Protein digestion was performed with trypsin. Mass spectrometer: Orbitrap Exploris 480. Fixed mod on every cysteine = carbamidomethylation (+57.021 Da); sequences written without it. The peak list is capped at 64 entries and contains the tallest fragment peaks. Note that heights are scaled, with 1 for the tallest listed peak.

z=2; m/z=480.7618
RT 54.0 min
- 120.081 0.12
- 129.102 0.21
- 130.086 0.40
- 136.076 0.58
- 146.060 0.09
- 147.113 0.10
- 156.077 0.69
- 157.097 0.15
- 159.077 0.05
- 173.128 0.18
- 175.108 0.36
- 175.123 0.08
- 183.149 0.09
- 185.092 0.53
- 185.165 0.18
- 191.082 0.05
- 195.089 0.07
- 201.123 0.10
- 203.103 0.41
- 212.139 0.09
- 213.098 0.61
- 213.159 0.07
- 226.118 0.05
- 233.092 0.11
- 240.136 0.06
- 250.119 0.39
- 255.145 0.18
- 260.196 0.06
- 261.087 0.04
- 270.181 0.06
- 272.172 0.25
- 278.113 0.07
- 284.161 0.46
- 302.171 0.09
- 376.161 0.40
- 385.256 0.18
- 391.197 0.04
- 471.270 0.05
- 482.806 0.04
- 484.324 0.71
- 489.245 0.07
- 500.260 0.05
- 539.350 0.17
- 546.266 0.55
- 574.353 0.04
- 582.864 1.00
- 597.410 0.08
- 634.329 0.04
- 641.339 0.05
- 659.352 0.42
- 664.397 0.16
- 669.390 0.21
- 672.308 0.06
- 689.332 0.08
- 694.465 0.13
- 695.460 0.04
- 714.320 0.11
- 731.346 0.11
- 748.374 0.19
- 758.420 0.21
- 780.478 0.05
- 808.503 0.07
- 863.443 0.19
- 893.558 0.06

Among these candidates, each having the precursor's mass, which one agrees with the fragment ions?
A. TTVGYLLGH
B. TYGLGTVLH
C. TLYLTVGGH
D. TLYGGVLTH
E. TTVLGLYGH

E, that is, TTVLGLYGH.

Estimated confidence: 0.99
Peak annotations:
136.076  imm. Y
156.077  y1
173.128  internal TV-CO
175.108  a2
185.092  b2-H2O
185.165  internal VL-CO
195.089  y2-H2O
201.123  internal TV
203.103  b2
213.098  y2
213.159  internal VL
270.181  internal VLG
284.161  b3-H2O
302.171  b3
376.161  y3
391.197  internal GLYG
489.245  y4
546.266  y5
659.352  y6
758.420  y7